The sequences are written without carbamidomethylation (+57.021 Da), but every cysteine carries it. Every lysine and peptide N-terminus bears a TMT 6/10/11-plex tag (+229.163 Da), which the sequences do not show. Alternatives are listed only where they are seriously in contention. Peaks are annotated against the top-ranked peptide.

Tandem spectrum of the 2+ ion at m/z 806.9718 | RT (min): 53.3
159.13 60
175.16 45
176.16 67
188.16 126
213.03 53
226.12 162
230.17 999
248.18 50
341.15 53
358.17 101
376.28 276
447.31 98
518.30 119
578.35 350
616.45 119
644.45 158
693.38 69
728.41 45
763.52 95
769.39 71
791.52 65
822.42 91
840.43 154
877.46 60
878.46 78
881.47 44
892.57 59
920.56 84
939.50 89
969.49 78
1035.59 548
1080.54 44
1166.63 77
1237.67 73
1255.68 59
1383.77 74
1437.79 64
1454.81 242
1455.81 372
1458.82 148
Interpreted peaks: {"376.28": "y1+", "447.31": "y2+", "578.35": "y3+", "693.38": "y4+", "822.42": "y5+", "969.49": "y6+", "644.45": "b2+", "791.52": "b3+", "920.56": "b4+", "1035.59": "b5+", "518.30": "b5++", "1166.63": "b6+", "1237.67": "b7+", "616.45": "a2+", "763.52": "a3+", "892.57": "a4+", "230.17": "cleaved tag"}
Possible sequences:
1. GKFEDMAK	high
Elemental formula: C64[13C]12H124N13[15N]3O19S; Theoretical neutral mass: 1611.9263 Da; Precursor mass error: +1.7 ppm; Share of listed intensity explained: 60%; Backbone bonds with an ion: 6 of 7; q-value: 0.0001; Residues the ladder does not order: G1-K2

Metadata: The sample derives from Mus musculus. Experimental condition: material: liver. Enzyme used for proteolysis: trypsin. Data were collected on Q Exactive HF.